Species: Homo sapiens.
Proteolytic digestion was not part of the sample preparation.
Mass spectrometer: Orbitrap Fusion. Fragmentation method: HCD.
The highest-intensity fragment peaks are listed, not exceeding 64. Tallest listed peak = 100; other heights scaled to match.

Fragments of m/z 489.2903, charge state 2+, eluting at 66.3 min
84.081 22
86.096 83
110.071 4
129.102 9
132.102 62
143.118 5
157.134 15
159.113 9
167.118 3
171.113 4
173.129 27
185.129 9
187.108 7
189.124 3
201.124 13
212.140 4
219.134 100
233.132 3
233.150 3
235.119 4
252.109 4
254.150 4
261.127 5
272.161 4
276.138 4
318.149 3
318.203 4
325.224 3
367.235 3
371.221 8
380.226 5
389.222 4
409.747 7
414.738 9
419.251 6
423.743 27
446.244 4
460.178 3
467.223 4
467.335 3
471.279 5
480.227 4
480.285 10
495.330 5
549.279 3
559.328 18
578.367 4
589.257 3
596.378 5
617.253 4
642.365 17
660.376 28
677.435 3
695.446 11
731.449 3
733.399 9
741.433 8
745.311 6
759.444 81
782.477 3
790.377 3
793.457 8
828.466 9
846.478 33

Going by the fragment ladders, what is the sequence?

The precursor, m/z 489.2903 with charge state 2+, has neutral mass 976.566 Da.

Here is the y series, read from the C-terminus and starting from water plus a proton (19.018):
y1 132.102: +113.084 = L/I
y2 219.134: +87.032 = S
y3 318.203: +99.069 = V
y4 419.251: +101.048 = T
What remains between the final y ion and the whole peptide (MH+)? 558.32 = a stretch that the mass alone does not identify

b ladder (N-terminus first), start = proton (1.007):
b2 276.138: +275.131 = tentatively F + Q, or K + M(+15.99), order unknown
b3 389.222: +113.084 = L/I
b4 446.244: +57.022 = G
b5 559.328: +113.084 = L/I
b6 660.376: +101.048 = T
b7 759.444: +99.068 = V
b8 846.478: +87.034 = S
Going from the last b ion to the whole peptide (MH+ minus water): 113.08 = L/I

That gives (275.131 Da)LGLTVSL; these steps do not settle the rest. L = Leu or Ile.

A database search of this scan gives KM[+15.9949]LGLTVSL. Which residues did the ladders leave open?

275.131: KM[+15.9949], 275.130 by calculation
Peptide mass: 976.563 Da (calculated).

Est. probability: 0.99
Explained peaks:
* 219.134 = y2
* 86.096 = Imm-L/I
* 759.444 = b7
* 132.102 = y1
* 846.478 = b8
* 660.376 = b6
* 423.743 = b8²⁺
* 84.081 = Imm-K-NH3
* 559.328 = b5
* 642.365 = b6-H2O
* 201.124 = y2-H2O
* 695.446 = b7-CH4SO
* 480.285 = parent-H2O²⁺
* 414.738 = b8-H2O²⁺
* 159.113 = internal VS-CO
* 828.466 = b8-H2O
* 371.221 = b7-H2O²⁺
* 741.433 = b7-H2O
* 187.108 = internal VS
* 419.251 = y4
* 143.118 = internal LG-CO
* 380.226 = b7²⁺
* 261.127 = internal M[+15.9949]L
* 495.330 = b5-CH4SO
* 596.378 = b6-CH4SO
* 254.150 = internal GLT-H2O
* 212.140 = b2-CH4SO
* 318.203 = y3
* 389.222 = b3
* 276.138 = b2
* 446.244 = b4
* 272.161 = internal GLT
* 171.113 = internal LG
* 318.149 = internal M[+15.9949]LG
* 325.224 = b3-CH4SO
* 731.449 = a7
* 782.477 = b8-CH4SO
* 233.132 = internal M[+15.9949]L-CO